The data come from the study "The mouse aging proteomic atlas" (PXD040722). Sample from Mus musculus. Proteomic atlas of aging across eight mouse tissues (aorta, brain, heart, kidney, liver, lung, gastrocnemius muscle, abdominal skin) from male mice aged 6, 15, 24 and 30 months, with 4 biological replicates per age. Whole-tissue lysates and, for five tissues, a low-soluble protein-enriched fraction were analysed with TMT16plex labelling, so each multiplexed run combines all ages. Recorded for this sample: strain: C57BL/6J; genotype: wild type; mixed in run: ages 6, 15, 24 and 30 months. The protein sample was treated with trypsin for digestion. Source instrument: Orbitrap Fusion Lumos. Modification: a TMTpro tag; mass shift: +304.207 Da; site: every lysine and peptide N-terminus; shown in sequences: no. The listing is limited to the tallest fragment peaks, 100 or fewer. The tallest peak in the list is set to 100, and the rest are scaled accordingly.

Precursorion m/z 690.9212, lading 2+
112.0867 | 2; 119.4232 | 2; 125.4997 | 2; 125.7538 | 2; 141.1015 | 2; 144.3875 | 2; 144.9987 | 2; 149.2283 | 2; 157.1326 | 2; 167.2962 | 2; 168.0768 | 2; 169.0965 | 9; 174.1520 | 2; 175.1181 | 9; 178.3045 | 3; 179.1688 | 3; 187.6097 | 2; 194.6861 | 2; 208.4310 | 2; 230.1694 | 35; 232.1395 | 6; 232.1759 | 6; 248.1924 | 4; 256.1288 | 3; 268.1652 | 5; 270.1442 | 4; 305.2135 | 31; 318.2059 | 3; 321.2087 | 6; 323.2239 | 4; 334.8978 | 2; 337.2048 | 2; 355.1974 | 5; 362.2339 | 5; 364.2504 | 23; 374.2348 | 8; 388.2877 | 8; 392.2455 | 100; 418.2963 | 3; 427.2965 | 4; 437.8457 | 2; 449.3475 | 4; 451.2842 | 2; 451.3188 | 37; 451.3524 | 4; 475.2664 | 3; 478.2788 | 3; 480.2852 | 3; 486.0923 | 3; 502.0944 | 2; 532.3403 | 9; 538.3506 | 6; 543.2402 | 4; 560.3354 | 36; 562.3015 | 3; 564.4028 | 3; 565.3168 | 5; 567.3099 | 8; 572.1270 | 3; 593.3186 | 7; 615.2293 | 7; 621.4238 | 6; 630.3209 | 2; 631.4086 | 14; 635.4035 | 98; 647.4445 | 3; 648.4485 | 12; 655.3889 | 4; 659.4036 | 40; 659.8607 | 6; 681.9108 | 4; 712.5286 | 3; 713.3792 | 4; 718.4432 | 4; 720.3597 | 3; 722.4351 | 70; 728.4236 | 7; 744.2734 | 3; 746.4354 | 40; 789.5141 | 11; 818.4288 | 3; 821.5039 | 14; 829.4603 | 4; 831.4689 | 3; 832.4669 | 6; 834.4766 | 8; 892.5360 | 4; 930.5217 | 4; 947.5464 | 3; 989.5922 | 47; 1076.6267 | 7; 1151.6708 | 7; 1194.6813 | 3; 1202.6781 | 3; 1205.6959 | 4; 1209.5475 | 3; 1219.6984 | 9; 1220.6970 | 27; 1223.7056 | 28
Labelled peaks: 451.3188 = y1 +K, 538.3506 = y2 +S, 635.4035 = y3 +P, 722.4351 = y4 +S, 821.5039 = y5 +V, 892.5360 = y6 +A, 989.5922 = y7 +P, 392.2455 = b1 +S, 560.3354 = b3 +PA, 659.4036 = b4 +V, 746.4354 = b5 +S, 930.5217 = b7 +PS, 728.4236 = b5-H2O, 364.2504 = a1, 532.3403 = a3, 631.4086 = a4, 718.4432 = a5, 681.9108 = precursor-H2O^2, 141.1015 = int. PA-CO, 169.0965 = int. PA, 268.1652 = int. PAV, 355.1974 = int. PAVS, 305.2135 = whole tag
Suggested sequence: SPAVSPSK [99%]
Mods: only the fixed ones; Chemical formula: C49[13C]14H107N11[15N]4O18; Calculated mass: 1379.8270 Da; Share of listed intensity explained: 62%; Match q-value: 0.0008; Protein: Beta-adducin (Add2, Q9QYB8); Position in protein: 614-621; Organism: Mus musculus; Measured neutral mass: 1379.828 Da; Residues whose order the peaks leave open: none